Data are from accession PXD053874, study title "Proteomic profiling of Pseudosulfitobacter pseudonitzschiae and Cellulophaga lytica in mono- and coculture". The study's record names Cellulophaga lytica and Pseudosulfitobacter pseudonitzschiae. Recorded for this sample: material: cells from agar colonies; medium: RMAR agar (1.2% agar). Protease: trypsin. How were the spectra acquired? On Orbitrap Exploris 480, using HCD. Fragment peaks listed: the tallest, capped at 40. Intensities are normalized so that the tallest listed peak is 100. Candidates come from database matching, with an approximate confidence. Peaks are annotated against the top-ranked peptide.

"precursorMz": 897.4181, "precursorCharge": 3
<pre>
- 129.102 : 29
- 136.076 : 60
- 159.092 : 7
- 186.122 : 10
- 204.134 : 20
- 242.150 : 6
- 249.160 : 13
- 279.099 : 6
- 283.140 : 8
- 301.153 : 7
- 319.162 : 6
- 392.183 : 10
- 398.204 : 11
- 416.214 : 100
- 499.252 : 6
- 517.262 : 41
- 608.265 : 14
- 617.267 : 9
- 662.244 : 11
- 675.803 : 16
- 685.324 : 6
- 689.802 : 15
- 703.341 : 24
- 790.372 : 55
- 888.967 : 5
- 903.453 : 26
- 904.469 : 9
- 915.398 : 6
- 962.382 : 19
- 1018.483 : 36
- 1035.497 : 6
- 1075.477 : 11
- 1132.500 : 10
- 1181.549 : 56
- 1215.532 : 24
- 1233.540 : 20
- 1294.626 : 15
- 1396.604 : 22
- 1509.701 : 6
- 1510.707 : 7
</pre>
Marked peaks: 204.134 y2 +GK | 319.162 y3 +D | 416.214 y4 +P | 517.262 y5 +T | 703.341 y6 +W | 790.372 y7 +S | 903.453 y8 +I | 1018.483 y9 +D | 1181.549 y10 +Y | 1294.626 y11 +I | 301.153 b3 +DGK | 398.204 b4 +P | 962.382 b9 | 1075.477 b10 +L | 1132.500 b11 +G | 1233.540 b12 +T | 617.267 b12++ | 1396.604 b13 +Y | 1509.701 b14 +I | 129.102 y1-H2O | 186.122 y2-H2O | 499.252 y5-H2O | 685.324 y6-H2O | 283.140 b3-H2O | 1215.532 b12-H2O | 608.265 b12-H2O++ | 689.802 b13-H2O++ | 279.099 internal YD | 392.183 internal IYD | 662.244 internal PYNDGD | 136.076 imm(Y) | 159.092 imm(W) | 1510.707 b14 isotope
Possible sequences:
1. DGKPYNDGDLGTYIYDISWTPDGK	99%
Modifications: none
Monoisotopic mass: 2689.2184 Da
Intensity explained: 92%
Backbone bonds with an ion: 16 of 23
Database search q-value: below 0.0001
Organism: Cellulophaga lytica